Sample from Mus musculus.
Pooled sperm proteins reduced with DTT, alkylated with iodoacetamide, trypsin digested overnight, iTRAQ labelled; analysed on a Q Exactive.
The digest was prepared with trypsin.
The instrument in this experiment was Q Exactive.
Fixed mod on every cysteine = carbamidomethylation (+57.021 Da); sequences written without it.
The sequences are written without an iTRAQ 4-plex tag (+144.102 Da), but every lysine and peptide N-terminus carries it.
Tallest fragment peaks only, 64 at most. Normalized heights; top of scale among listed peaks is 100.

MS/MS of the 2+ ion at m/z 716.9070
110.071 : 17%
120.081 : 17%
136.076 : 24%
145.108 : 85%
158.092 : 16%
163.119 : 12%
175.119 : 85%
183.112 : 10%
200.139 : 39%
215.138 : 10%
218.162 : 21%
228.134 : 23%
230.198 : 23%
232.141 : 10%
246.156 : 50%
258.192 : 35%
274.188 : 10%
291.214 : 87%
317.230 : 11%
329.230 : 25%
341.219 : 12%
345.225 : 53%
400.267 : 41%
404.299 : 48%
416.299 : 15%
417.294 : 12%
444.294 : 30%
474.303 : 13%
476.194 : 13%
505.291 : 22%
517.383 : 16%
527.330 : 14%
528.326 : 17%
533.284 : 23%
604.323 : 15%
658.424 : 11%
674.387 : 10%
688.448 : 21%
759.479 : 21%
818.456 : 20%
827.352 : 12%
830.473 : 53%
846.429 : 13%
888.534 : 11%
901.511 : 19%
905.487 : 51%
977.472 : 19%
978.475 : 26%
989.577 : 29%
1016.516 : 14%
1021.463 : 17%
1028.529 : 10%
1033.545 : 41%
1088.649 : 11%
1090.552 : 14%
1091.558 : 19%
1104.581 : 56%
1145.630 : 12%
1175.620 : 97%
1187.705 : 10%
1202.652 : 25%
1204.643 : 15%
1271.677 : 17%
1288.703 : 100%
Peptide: LAAQSCALSLVR
Confidence: 99%
PTMs: only the fixed ones
Elemental formula: C58[13C]3H109N18[15N]O18S
Matched intensity: 38%
Backbone bonds with an ion: 10 of 11
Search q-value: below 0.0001
What each peak is: 175.12 -> y1+; 274.19 -> y2+; 474.30 -> y4+; 658.42 -> y6+; 818.46 -> y7+; 905.49 -> y8+; 1033.55 -> y9+; 1104.58 -> y10+; 1175.62 -> y11+; 258.19 -> b1+; 329.23 -> b2+; 400.27 -> b3+; 528.33 -> b4+; 846.43 -> b7+; 158.09 -> y1-NH3+; 1016.52 -> y9-NH3+; 1028.53 -> b9-H2O+; 230.20 -> a1+; 145.11 -> cleaved tag